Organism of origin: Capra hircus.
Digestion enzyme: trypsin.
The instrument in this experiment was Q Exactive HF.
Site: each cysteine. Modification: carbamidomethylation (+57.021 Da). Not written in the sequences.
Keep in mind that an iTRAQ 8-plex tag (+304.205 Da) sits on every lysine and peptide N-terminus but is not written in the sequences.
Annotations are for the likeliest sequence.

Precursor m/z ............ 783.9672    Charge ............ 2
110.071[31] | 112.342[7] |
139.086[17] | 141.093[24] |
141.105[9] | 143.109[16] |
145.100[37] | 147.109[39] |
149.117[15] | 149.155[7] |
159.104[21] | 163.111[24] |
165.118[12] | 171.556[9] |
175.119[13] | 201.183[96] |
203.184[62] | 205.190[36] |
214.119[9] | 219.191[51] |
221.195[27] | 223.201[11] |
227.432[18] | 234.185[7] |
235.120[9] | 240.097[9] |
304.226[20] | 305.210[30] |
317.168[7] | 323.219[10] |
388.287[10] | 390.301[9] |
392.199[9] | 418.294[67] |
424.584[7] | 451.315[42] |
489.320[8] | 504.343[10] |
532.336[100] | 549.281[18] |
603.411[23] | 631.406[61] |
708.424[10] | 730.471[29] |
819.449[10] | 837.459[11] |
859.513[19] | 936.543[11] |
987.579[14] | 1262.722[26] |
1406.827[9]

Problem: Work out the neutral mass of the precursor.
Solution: The neutral mass is 1565.920 Da, from (m/z − 1.00728) × 2.

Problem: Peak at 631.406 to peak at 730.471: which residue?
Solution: For a gap of 99.065, the match is valine (V), with residue mass 99.068.

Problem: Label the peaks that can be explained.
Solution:
305.210	cleaved tag
390.301	a1
418.294	b1
451.315	y1
504.343	a2
532.336	b2
603.411	a3
631.406	b3
708.424	y3
730.471	b4
819.449	y4-18
837.459	y4
859.513	b5
987.579	b6

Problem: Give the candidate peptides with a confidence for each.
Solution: LNVVEQEK
Confidence in the match: firm
Runners-up: none in contention